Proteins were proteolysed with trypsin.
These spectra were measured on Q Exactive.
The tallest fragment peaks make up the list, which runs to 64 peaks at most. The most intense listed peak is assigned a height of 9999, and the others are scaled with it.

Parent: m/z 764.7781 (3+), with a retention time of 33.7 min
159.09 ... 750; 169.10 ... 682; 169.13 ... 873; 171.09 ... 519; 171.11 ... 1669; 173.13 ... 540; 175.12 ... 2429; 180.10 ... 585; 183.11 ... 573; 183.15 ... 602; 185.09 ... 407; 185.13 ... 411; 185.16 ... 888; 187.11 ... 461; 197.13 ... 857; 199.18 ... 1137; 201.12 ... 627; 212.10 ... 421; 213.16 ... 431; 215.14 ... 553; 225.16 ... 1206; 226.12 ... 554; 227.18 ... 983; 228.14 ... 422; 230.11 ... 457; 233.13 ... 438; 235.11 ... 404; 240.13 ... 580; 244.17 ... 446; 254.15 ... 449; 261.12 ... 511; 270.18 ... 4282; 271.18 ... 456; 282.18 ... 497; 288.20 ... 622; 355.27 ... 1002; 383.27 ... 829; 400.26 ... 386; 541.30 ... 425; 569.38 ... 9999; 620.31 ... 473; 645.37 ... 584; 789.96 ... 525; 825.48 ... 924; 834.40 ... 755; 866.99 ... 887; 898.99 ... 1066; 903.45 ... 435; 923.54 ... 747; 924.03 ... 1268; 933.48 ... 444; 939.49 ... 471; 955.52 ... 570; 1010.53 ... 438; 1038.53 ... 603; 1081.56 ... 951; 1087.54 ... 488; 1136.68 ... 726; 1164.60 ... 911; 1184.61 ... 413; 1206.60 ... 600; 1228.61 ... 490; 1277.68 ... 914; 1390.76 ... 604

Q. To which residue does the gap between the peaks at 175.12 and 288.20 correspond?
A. The step is 113.08; leucine or isoleucine (L/I) has residue mass 113.08 and matches it.

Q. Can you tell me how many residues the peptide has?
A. 21 residues.

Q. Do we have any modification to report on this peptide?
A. Yes, the peptide is modified: oxidation on M6.

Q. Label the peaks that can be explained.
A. 175.12 y1 +R | 288.20 y2 +L | 569.38 y5 +PAL | 1136.68 y10 | 789.96 y14(2+) | 825.48 y15(2+) +A | 898.99 y16(2+) +M[Oxidation] | 171.11 b2 +IG | 270.18 b3 +V | 383.27 b4 +I | 271.18 y2-NH3 | 866.99 y16-CH4SO(2+) | 355.27 a4 | 169.10 PA internal | 185.13 AL internal | 185.16 VI-CO internal | 199.18 IL-CO internal | 213.16 VI internal | 227.18 IL internal | 282.18 PAL internal

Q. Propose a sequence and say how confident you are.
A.
#1 IGVILM[Oxidation]AATNRPEILDPALLR - almost certain, 99%

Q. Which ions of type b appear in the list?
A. b2, b3 and b4.

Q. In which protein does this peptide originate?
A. ATP-dependent zinc metalloprotease FtsH (ftsH, A0A0K2GHB2), residues 294 to 314.